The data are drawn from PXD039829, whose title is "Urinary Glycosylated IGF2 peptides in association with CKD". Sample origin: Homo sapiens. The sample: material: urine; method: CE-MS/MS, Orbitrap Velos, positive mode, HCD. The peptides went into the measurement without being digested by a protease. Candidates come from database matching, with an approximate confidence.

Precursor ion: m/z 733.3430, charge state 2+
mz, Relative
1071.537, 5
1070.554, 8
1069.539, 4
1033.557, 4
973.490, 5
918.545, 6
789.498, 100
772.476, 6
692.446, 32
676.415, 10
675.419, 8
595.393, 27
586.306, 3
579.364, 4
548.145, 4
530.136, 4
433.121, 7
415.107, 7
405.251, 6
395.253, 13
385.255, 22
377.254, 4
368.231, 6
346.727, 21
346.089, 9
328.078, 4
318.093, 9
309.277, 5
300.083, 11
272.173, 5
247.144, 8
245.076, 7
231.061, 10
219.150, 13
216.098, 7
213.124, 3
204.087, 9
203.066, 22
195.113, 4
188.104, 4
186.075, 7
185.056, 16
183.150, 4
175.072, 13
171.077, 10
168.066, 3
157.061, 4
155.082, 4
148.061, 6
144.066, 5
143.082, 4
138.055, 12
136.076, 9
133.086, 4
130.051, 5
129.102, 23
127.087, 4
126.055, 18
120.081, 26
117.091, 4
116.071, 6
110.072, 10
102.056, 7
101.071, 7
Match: DSDDDEPPPLPRL (0.99)
Mods: none
Elemental formula: C62H96N16O25
Bonds covered: 8 of 12
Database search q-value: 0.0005
Protein match: Membrane-associated progesterone receptor component 1 (PGRMC1, O00264)
Neutral mass: 1464.671 Da
Order taken from the database: D1-S2, P9-L10, P11-L13
Annotated peaks: 102.06 is imm(E), 175.07 is a2, 185.06 is b2-18, 195.11 is internal PP, 203.07 is b2, 231.06 is internal DD, 245.08 is internal DE, 300.08 is b3-18, 318.09 is b3, 346.09 is internal DDD, 346.73 is y6(2+), 368.23 is y3-17, 385.26 is y3, 395.25 is y7(2+), 405.25 is internal PPPL, 415.11 is b4-18, 433.12 is b4, 530.14 is b5-18, 548.15 is b5, 595.39 is y5, 675.42 is y6-17, 692.45 is y6, 772.48 is y7-17, 789.50 is y7, 918.55 is y8